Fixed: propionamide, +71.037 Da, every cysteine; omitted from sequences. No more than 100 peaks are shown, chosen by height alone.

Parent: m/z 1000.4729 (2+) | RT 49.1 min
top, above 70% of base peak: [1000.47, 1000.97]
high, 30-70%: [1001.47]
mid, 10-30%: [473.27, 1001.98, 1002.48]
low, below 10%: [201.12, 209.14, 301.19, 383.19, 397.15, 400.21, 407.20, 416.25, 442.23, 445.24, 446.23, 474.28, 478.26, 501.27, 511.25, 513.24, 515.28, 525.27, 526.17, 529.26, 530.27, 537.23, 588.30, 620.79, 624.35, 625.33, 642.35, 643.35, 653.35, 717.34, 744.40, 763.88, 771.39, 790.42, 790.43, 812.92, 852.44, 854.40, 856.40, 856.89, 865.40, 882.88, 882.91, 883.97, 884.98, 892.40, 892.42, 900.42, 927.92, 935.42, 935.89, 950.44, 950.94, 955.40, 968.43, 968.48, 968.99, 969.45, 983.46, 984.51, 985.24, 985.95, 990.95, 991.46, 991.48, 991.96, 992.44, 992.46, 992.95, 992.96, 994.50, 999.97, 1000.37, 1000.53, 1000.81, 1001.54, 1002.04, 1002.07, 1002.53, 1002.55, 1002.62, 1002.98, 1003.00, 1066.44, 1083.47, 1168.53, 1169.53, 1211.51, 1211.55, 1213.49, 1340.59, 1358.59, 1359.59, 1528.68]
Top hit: VTAQEIFQDNHEDGPTAK
Confidence in the match: 99%
Close rivals: none found
Molecular formula: C85H130N24O32; Calculated mass: 1998.9283 Da; Error: +1.5 ppm; Protein: X-ray repair cross-complementing protein 5 (XRCC5, P13010); Taxon: Homo sapiens; Neutral mass: 1998.931 Da
Annotation: 1000.97 (p++ M+1) | 1000.47 (p++) | 1001.47 (p++ M+2) | 1001.98 (p++ M+3) | 473.27 (y5) | 991.96 (p-NH3++) | 992.46 (p-NH3++ M+1) | 642.35 (b6) | 588.30 (y6) | 991.46 (p-H2O++) | 529.26 (b5) | 474.28 (y5 M+1) | 416.25 (y4) | 900.42 (y16++) | 1083.47 (y10) | 1359.59 (y12 M+1) | 1358.59 (y12) | 717.34 (y7) | 530.27 (b5 M+1) | 992.96 (p-NH3++ M+2) | 625.33 (b6-NH3) | 1211.51 (y11) | 854.40 (y8) | 771.39 (b7-H2O) | 624.35 (b6-H2O) | 950.44 (y9-H2O) | 643.35 (b6 M+1) | 301.19 (y3-H2O) | 968.43 (y9) | 511.25 (b5-H2O) | 882.88 (b16-H2O++) | 201.12 (b2) | 1340.59 (y12-H2O) | 1066.44 (y10-NH3) | 383.19 (b4-NH3) | 501.27 (a5)

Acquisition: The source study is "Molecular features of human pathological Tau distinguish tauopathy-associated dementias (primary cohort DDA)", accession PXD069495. Taxon: Homo sapiens. Conditions of this sample: material: cerebral cortex; clinical group: Alzheimer disease; extract: sarkosyl-insoluble fraction. Proteins were subjected to digestion with trypsin. The experiment used timsTOF Pro as its mass spectrometer.